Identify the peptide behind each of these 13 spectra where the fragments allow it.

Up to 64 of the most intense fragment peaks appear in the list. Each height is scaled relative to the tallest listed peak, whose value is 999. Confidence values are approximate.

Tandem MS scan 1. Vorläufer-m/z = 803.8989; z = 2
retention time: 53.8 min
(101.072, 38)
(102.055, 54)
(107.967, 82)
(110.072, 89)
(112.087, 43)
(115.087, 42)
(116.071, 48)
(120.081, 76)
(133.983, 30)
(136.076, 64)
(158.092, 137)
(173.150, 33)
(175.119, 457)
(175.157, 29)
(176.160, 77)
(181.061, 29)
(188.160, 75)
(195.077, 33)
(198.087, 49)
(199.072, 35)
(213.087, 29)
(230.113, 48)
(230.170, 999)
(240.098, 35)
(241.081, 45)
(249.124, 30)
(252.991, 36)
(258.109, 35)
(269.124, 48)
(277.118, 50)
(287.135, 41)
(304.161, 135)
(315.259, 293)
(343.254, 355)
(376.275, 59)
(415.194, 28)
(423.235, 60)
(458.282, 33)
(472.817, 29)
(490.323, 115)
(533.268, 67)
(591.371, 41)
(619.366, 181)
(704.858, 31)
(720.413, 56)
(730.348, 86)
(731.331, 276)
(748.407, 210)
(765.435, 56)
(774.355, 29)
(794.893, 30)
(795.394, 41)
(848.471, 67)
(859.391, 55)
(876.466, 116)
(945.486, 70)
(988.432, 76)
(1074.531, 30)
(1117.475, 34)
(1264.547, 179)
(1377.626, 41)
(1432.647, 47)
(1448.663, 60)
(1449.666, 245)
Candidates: not identified
Precursor neutral mass: 1605.783 Da

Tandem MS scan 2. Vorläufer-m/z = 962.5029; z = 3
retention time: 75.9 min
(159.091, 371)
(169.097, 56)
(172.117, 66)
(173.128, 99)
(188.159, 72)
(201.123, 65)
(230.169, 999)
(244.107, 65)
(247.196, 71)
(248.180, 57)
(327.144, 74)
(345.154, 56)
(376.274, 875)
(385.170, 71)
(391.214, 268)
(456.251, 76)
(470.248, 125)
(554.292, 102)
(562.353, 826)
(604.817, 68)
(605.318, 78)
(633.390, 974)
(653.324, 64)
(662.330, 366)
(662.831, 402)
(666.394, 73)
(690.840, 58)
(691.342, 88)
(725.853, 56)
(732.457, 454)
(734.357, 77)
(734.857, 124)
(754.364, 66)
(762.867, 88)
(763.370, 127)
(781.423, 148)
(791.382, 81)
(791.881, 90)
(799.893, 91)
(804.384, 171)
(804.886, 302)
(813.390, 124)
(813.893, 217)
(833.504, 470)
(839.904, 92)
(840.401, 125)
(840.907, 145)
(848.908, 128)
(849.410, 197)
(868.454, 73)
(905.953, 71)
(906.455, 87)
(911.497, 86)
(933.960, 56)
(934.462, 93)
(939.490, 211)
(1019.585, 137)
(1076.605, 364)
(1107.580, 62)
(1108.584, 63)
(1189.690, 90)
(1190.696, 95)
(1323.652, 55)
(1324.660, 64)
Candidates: not identified
Precursor neutral mass: 2884.487 Da

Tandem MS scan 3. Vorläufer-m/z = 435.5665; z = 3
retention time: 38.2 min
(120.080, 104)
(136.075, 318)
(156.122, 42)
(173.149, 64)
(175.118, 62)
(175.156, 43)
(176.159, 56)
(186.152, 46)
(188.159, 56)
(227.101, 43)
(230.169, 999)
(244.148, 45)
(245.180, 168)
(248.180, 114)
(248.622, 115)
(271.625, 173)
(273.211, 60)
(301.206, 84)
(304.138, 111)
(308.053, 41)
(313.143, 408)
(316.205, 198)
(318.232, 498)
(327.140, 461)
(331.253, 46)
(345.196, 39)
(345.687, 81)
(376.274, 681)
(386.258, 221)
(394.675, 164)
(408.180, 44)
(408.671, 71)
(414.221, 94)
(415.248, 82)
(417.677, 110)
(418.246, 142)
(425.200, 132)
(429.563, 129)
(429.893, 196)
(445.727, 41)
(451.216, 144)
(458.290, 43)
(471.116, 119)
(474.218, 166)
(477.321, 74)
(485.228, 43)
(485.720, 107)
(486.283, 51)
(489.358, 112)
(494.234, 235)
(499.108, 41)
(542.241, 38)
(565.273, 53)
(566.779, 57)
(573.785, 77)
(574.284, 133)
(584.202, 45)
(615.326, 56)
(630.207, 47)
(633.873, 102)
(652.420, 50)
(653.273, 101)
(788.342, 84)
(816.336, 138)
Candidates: no reliable match
Precursor neutral mass: 1303.678 Da

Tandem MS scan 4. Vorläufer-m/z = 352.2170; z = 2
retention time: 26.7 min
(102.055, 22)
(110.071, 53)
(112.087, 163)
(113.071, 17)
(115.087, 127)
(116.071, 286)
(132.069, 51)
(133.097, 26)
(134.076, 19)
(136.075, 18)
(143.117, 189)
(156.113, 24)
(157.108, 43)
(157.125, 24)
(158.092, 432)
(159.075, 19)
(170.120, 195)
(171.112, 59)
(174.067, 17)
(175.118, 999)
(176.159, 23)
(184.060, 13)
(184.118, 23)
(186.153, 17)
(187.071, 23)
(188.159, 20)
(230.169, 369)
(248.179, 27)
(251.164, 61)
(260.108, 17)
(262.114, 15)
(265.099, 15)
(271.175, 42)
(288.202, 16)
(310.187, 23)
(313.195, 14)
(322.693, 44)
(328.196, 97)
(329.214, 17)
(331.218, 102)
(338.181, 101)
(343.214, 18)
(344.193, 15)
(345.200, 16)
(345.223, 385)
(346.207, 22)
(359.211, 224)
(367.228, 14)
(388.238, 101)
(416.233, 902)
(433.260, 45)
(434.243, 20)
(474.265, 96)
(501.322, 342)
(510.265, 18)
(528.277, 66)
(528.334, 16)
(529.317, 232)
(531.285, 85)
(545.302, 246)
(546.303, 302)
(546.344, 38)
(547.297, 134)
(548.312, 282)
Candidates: no reliable match
Precursor neutral mass: 702.419 Da

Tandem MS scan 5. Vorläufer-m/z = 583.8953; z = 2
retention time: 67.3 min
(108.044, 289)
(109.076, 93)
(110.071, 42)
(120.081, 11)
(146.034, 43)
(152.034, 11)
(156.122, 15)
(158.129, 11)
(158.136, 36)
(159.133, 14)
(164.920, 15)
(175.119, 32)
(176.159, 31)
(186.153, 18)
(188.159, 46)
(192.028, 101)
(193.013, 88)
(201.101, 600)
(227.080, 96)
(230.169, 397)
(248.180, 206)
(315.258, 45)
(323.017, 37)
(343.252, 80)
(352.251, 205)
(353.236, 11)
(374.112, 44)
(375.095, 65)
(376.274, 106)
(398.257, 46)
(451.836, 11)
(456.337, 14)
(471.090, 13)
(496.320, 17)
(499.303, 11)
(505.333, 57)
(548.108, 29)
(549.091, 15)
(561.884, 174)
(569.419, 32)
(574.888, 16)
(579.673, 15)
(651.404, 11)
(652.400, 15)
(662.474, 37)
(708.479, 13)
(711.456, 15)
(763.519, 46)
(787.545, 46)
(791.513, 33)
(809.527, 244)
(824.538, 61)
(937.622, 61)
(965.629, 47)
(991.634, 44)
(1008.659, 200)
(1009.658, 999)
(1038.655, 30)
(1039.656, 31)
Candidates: {"[+229.1629]-LLLGRLPR": 0.30, "[+229.1629]-LLIVRAPR": 0.15, "none of these": 0.55}
The fragments do not clearly separate these candidates.
Precursor neutral mass: 1165.776 Da
Annotation (first sequence): 175.119 is y1, 711.456 is y6, 824.538 is y7, 343.252 is b1, 456.337 is b2, 569.419 is b3, 315.258 is a1, 574.888 is p-H2O++, 230.169 is cleaved tag

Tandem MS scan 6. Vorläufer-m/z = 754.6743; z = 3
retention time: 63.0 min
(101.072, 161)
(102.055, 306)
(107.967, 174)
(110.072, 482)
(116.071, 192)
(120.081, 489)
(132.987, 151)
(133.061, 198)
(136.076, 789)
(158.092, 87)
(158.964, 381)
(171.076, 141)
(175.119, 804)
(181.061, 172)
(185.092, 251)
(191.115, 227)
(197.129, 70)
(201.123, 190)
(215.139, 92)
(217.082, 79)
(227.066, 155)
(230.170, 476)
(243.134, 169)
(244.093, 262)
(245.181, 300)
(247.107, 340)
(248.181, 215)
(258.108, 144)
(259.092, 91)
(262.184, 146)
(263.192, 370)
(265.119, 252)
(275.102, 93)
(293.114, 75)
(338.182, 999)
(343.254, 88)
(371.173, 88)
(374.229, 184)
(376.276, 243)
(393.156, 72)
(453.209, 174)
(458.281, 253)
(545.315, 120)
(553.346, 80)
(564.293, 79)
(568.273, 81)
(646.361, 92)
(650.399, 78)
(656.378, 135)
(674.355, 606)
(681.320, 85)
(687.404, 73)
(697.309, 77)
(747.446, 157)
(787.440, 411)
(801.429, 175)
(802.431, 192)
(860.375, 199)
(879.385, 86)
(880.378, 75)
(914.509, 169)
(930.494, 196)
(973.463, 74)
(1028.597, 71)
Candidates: unassigned
Precursor neutral mass: 2261.001 Da

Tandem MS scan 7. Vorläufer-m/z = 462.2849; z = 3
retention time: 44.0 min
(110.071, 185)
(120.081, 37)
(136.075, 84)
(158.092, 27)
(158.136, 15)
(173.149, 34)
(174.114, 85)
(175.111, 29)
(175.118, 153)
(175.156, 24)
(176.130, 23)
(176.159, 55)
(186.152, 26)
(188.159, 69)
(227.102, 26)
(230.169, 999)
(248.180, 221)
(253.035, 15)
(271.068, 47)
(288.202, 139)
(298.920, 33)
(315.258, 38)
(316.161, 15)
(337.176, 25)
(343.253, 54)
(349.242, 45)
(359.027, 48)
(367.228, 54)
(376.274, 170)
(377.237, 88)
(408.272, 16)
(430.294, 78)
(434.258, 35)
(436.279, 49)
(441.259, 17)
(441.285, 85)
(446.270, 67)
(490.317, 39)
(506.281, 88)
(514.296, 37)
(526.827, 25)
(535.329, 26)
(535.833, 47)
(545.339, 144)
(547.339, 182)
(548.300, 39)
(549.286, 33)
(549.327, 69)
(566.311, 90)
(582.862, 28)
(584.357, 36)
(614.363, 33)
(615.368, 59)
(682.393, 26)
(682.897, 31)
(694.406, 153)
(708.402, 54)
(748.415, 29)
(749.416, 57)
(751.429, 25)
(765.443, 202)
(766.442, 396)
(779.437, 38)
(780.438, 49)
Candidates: {"[+229.1629]-HFK[+229.1629]PEIR": 0.65, "none of these": 0.35}
Precursor neutral mass: 1383.833 Da
Annotation: 175.118 is y1, 288.202 is y2, 367.228 is b1, 514.296 is b2, 436.279 is b3++, 549.327 is b5++, 158.092 is y1-NH3, 110.071 is immonium H, 120.081 is immonium F, 230.169 is cleaved tag

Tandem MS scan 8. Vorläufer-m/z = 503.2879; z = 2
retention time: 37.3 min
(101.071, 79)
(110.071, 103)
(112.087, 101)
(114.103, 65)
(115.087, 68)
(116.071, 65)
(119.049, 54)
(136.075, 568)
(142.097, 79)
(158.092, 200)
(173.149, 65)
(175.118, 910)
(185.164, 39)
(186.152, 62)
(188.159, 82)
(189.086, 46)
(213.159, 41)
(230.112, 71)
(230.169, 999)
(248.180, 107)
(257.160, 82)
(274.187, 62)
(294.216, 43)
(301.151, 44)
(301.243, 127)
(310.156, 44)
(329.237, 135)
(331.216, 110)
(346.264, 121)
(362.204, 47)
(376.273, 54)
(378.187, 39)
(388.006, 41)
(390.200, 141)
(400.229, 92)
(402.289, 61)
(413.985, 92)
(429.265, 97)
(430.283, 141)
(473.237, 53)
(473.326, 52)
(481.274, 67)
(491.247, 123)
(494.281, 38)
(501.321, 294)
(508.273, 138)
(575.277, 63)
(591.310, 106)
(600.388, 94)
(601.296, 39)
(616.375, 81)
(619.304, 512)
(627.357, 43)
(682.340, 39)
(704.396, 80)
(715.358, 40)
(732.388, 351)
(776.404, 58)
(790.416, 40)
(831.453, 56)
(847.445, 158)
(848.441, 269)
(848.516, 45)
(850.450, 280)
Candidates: no peptide assigned
Precursor neutral mass: 1004.561 Da

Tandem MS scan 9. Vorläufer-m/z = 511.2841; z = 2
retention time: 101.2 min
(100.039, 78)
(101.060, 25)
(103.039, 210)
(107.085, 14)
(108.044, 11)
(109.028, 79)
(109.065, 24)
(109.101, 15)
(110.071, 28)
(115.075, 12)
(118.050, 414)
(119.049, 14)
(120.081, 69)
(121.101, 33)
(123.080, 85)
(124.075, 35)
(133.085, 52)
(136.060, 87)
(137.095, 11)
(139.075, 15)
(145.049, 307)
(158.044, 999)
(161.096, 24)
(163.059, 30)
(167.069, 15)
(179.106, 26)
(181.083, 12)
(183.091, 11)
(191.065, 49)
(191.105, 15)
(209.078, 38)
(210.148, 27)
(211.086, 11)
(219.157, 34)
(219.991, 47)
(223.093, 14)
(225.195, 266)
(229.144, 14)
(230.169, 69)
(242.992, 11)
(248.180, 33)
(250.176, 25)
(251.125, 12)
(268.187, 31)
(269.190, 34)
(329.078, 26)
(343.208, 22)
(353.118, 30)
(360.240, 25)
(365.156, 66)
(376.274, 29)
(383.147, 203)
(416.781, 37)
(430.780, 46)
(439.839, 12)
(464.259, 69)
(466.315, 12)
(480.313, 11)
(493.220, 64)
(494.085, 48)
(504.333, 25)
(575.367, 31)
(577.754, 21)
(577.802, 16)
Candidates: unassigned
Precursor neutral mass: 1020.554 Da

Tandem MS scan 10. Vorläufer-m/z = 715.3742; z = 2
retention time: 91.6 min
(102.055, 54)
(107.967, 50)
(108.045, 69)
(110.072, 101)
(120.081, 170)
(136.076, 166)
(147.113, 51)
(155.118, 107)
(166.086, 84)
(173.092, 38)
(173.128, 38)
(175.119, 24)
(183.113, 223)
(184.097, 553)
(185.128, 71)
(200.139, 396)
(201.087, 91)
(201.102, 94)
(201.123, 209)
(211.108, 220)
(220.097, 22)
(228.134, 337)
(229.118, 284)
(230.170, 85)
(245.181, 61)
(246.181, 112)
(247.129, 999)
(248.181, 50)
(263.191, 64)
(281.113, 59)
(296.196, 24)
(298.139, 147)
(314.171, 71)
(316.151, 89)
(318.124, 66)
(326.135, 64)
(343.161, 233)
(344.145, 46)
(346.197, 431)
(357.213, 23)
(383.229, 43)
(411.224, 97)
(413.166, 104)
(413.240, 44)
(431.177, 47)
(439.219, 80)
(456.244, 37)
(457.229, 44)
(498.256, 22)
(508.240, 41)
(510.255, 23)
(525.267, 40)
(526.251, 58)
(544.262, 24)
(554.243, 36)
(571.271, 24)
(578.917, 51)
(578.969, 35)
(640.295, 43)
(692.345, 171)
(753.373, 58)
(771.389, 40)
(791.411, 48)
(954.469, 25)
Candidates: none found
Precursor neutral mass: 1428.734 Da

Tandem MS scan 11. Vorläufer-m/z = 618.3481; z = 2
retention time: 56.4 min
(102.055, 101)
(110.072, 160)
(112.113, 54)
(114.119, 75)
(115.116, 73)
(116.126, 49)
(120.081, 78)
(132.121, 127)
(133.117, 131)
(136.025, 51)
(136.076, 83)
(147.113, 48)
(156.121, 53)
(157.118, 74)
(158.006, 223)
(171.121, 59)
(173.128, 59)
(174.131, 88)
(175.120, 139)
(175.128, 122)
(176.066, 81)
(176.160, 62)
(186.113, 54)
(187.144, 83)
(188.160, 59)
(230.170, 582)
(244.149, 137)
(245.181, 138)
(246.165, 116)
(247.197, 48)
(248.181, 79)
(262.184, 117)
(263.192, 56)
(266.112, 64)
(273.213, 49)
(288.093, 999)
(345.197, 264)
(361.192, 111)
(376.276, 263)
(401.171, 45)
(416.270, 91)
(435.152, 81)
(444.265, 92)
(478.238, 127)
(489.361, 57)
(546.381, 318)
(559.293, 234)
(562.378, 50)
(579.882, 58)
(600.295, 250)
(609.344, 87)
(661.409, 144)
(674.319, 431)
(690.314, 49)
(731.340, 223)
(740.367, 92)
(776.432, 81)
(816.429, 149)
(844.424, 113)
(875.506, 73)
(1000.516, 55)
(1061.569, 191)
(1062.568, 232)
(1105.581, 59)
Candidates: {"[+229.1629]-DTEDGLK[+229.1629]": 0.85, "none of these": 0.15}
Precursor neutral mass: 1234.682 Da | Residues the ladder does not order: T2-E3
Annotation: 376.276 is y1, 489.361 is y2, 546.381 is y3, 661.409 is y4, 345.197 is b1, 690.314 is b4, 609.344 is p-H2O++, 102.055 is immonium E, 230.170 is cleaved tag

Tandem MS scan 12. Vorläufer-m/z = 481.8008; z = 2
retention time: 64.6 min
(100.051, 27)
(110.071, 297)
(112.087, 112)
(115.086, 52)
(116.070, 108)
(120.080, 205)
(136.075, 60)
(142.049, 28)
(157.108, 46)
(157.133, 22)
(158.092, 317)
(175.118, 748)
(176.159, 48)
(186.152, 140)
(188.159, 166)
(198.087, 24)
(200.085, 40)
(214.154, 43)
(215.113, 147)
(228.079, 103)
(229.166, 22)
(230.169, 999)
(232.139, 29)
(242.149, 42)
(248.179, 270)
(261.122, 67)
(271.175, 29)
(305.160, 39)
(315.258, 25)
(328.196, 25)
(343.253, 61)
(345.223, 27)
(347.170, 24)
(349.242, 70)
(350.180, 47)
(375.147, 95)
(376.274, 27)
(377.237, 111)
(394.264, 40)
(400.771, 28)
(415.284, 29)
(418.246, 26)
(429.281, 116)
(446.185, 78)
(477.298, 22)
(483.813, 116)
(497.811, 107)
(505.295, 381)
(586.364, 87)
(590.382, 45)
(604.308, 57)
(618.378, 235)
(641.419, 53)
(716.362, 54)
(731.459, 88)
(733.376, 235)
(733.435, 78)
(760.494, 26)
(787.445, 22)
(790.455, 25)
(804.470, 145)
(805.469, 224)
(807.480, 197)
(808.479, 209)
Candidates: not identified
Precursor neutral mass: 961.587 Da

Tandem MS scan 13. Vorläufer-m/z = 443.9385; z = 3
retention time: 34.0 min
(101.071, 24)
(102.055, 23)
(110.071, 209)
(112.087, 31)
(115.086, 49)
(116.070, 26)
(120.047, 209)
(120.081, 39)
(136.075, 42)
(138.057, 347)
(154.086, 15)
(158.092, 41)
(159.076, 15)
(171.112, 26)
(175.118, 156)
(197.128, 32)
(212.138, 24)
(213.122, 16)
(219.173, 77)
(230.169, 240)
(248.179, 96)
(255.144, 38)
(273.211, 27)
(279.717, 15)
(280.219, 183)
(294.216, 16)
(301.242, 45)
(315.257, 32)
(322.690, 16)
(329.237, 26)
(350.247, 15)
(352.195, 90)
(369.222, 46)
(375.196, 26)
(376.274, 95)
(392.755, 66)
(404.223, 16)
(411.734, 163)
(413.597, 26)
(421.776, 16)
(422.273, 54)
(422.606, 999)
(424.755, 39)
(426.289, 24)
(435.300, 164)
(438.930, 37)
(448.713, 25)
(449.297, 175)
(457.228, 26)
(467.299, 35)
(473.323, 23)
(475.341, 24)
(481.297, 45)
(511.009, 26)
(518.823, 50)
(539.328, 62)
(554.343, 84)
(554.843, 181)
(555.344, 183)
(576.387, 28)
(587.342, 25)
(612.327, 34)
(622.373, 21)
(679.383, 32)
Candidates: {"[+229.1629]-K[+229.1629]GM[+15.9949]GLPPR": 0.75, "none of these": 0.25}
Precursor neutral mass: 1328.794 Da
Annotation: 175.118 is y1, 369.222 is y3, 539.328 is y5, 294.216 is b1++, 424.755 is b4++, 481.297 is b5++, 158.092 is y1-NH3, 255.144 is y2-NH3, 352.195 is y3-NH3, 679.383 is y7-CH4SO, 422.606 is p-CH4SO+++, 112.087 is immonium R-NH3, 230.169 is cleaved tag

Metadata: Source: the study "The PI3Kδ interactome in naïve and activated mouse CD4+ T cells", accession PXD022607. This one is from Mus musculus. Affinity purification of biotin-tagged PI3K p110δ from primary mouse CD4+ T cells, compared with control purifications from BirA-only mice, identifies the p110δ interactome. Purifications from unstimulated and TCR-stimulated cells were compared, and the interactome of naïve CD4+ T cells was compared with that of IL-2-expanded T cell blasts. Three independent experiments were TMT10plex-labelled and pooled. Experimental condition: material: CD4+ T cell blasts; extract: streptavidin affinity purification; mixed: p110δ-AviTag vs control pull-down, unstimulated vs TCR-stimulated. For digestion, trypsin was used. The mass spectrometer used was Q Exactive Plus, with HCD as the fragmentation method.